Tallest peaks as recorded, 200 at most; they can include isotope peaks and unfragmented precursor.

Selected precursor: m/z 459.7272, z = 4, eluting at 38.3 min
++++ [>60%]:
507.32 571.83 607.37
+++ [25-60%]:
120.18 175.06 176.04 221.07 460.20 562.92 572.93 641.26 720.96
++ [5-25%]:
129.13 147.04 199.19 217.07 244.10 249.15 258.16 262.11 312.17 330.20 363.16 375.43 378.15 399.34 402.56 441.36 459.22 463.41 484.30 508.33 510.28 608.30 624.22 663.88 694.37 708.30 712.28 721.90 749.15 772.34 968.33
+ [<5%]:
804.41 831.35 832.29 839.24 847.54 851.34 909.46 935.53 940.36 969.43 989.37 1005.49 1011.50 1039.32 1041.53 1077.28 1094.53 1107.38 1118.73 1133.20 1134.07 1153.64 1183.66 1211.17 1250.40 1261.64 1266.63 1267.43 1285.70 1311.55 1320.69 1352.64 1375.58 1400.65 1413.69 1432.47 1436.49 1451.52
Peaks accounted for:
571.83: y9^2
507.32: y8^2
607.37: y10^2
175.06: y1
562.92: y9-H2O^2
120.18: Imm-F
221.07: a2
720.96: y12^2
641.26: y5
624.22: y5-NH3
663.88: y11^2
249.15: b2
694.37: b6
510.28: b4
399.34: y6^2 or y10-H2O^3
378.15: b3-H2O
712.28: y12-NH3^2 or y12-H2O^2
312.17: y2
909.46: y7-NH3
1039.32: b9
831.35: b14^2
Best match: FTFNLAESERPTMHR (0.99)
Modified residues: none | Molecular formula: C80H122N24O24S | Calculated mass: 1834.8785 Da | Precursor error: +0.7 ppm | Intensity explained: 57% | Bonds covered: 10 of 14 | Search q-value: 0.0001 | Organism: Xenopus laevis | Observed mass: 1834.880 Da

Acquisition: The sample originates from Xenopus laevis. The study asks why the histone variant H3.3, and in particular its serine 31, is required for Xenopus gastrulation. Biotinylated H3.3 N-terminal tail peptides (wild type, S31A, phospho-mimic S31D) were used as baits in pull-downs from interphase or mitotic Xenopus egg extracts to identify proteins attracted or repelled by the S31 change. Experimental condition: material: egg extract; extract: biotinylated H3.3 N-terminal tail peptide pull-down, streptavidin beads. Digestion protease: trypsin. Mass spectrometer Orbitrap Fusion, fragmentation HCD. Low-resolution MS/MS; allow 0.5 m/z on fragment masses.